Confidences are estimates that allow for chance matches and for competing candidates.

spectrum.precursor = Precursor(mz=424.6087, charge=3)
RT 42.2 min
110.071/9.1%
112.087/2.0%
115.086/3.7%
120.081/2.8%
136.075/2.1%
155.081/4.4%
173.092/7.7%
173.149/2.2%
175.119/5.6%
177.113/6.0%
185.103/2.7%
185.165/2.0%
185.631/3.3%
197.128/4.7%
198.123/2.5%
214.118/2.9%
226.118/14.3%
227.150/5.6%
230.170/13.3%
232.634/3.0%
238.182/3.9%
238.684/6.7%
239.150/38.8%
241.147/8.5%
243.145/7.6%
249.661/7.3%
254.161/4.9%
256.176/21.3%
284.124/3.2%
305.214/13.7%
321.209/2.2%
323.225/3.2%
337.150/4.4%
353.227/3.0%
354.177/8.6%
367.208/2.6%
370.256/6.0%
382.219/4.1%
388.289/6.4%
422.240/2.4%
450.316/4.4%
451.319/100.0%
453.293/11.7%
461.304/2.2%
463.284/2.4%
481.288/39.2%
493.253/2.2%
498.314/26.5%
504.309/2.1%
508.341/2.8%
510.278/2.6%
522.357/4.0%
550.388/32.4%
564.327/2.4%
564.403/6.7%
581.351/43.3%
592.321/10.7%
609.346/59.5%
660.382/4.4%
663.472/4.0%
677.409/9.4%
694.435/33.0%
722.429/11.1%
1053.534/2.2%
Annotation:
112.09  Imm-R-NH3
120.08  b2-NH3^2
198.12  int(PQ-CO)
226.12  int(PQ)
232.63  b4-NH3^2
239.15  b2-NH3
241.15  b4^2
254.16  int(RP)
256.18  b2
305.21  whole tag
353.23  b3
354.18  int(PQQ)
382.22  int(RPQ)
451.32  y1
453.29  a4
481.29  b4
510.28  int(RPQQ)
550.39  y2
581.35  a5
592.32  b5-NH3
609.35  b5
663.47  y3
694.44  a6
722.43  b6
Peptide candidates:
1. VRPQQLVK(+304.21) | near certain
Modifications: a TMTpro tag on K8 | Formula: C51[13C]7H103N15[15N]2O14 | Calculated monoisotopic mass: 1270.8046 Da | Intensity explained: 70% | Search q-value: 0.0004

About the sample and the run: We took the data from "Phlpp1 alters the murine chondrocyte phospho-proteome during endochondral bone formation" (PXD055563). The sample originates from Mus musculus. Sample details: material: chondrocytes; extract: total protein (unenriched); fraction: 02. The sample was digested using trypsin. Acquisition instrument: Orbitrap Fusion Lumos.